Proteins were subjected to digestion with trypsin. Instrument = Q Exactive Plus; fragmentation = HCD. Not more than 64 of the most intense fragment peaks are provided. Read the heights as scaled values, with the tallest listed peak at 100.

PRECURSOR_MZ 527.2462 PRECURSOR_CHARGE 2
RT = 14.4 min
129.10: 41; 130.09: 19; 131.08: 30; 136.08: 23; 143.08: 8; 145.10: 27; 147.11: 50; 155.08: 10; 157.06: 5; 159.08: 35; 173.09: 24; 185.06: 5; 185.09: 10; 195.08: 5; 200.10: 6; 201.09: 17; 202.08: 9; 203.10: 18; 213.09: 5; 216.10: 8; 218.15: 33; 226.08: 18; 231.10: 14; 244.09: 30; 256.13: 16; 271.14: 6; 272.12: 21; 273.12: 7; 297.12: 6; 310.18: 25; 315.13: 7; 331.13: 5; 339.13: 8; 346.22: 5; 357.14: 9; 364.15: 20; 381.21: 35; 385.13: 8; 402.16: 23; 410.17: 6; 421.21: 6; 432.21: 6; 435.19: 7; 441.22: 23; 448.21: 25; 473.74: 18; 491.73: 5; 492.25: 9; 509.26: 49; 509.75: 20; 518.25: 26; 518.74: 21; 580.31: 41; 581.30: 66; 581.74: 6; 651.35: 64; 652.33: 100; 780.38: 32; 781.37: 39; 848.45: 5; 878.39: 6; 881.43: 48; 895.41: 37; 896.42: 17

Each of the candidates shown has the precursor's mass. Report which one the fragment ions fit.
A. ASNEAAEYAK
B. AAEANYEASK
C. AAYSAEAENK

Answer: A (ASNEAAEYAK).

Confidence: 99%
Annotated peaks: 129.10 = y1-H2O, 130.09 = y1-NH3, 131.08 = a2, 136.08 = imm(Y), 143.08 = internal AA, 147.11 = y1, 159.08 = b2, 173.09 = internal EA-CO, 201.09 = internal EA, 202.08 = internal SN, 216.10 = internal NE-CO, 218.15 = y2, 226.08 = internal NE-H2O, 244.09 = internal NE, 272.12 = internal EAA, 273.12 = b3, 297.12 = internal NEA-H2O, 315.13 = internal NEA, 331.13 = internal SNE, 364.15 = internal AEY, 381.21 = y3, 385.13 = b4-NH3, 402.16 = b4, 435.19 = internal AAEY, 448.21 = y8²⁺, 491.73 = y9²⁺, 492.25 = y4-H2O, 581.30 = y5, 652.33 = y6, 781.37 = y7, 878.39 = y8-NH3, 895.41 = y8